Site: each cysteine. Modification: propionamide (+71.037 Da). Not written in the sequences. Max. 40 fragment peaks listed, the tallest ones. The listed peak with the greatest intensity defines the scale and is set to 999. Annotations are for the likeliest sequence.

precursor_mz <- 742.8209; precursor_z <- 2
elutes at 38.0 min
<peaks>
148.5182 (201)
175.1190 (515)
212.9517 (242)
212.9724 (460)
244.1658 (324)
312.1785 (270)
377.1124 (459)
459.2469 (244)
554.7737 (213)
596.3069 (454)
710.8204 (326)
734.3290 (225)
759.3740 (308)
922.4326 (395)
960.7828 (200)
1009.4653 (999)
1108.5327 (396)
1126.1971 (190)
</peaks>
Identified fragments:
- y7, 1009.47
- y1, 175.12
- b3, 377.11
- y4, 596.31
- y8, 1108.53
- y6, 922.43
- prec-CH4SO²⁺, 710.82
- y5, 759.37
- y2, 312.18
- y3, 459.25
- y8²⁺, 554.77
Best match: DNM(ox)VSYYHFHR
Chance of being right: 0.99
Formula: C66H89N19O19S
Theoretical neutral mass: 1483.6303 Da
Mass error: -2.0 ppm
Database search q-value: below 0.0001
Stretches of unproven order: D1-M3

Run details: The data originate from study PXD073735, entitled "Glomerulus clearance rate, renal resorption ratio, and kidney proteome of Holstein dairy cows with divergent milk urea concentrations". Derived from Bos taurus. The digestion used trypsin. Data acquired on Q Exactive HF.